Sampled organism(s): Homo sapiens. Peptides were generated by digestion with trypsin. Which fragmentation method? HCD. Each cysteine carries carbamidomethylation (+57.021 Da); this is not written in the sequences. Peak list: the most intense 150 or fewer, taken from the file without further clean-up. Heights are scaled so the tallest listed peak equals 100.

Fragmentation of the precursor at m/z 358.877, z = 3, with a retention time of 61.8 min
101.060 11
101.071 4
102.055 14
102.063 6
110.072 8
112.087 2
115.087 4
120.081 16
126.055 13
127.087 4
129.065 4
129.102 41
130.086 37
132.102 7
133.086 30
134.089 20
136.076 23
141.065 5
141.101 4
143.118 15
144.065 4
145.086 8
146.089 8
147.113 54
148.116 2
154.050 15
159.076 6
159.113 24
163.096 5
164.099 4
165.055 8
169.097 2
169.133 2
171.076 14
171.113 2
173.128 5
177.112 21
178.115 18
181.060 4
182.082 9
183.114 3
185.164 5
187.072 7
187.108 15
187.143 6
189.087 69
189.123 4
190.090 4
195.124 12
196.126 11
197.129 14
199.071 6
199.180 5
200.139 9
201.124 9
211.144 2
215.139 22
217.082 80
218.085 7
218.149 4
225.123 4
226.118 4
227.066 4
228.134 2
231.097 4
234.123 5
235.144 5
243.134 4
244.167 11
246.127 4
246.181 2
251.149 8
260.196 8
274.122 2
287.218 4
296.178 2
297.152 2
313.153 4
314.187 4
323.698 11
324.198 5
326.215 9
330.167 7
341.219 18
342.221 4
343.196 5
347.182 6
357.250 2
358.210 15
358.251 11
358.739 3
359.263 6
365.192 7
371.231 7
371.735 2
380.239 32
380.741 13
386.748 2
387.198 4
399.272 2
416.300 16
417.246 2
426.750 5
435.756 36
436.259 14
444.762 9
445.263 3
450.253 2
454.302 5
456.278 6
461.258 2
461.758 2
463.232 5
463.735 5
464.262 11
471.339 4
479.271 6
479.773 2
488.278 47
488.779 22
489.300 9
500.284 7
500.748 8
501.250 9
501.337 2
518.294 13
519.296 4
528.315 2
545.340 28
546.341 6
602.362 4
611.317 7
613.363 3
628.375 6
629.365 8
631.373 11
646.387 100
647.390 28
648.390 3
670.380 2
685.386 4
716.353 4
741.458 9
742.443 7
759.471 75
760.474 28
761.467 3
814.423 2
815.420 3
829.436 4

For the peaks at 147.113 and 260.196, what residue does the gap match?
The interval measures 113.083 and matches leucine or isoleucine (L/I), residue mass 113.084.

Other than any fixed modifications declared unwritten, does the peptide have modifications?
No, nothing to report.

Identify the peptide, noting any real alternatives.
  VSELTERLK: 99%

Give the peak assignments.
102.055: immonium E; 112.087: immonium R-NH3; 129.102: y1-H2O; 130.086: y1-NH3; 147.113: y1; 148.116: y1 M+1; 159.113: a2; 169.097: b2-H2O; 187.108: b2; 187.143: int(LT-CO); 189.087: int(SE-CO); 190.090: int(SE-CO) M+1; 197.129: int(LT-H2O); 199.071: int(SE-H2O); 200.139: y3-NH3^2; 215.139: int(LT); 217.082: int(SE); 218.085: int(SE) M+1; 225.123: int(EL-H2O); 231.097: int(TE); 243.134: int(EL); 260.196: y2; 323.698: y5^2; 324.198: y5^2 M+1; 330.167: int(SEL); 371.231: y6-H2O^2; 371.735: y6-H2O^2 M+1; 380.239: y6^2; 380.741: y6^2 M+1; 387.198: int(TER); 399.272: y3-NH3; 416.300: y3; 435.756: y7-H2O^2; 436.259: y7-H2O^2 M+1; 444.762: y7^2; 445.263: y7^2 M+1; 479.271: y8-H2O^2; 479.773: y8-H2O^2 M+1; 488.278: y8^2; 488.779: y8^2 M+1; 500.284: int(LTER); 528.315: y4-NH3; 545.340: y4; 546.341: y4 M+1; 628.375: y5-H2O; 629.365: y5-NH3; 646.387: y5; 647.390: y5 M+1; 648.390: y5 M+2; 741.458: y6-H2O; 742.443: y6-NH3; 759.471: y6; 760.474: y6 M+1; 815.420: b7

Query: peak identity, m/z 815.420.
At m/z 815.420: b7, corresponding to the first 7 residues (VSELTER), charge 1+.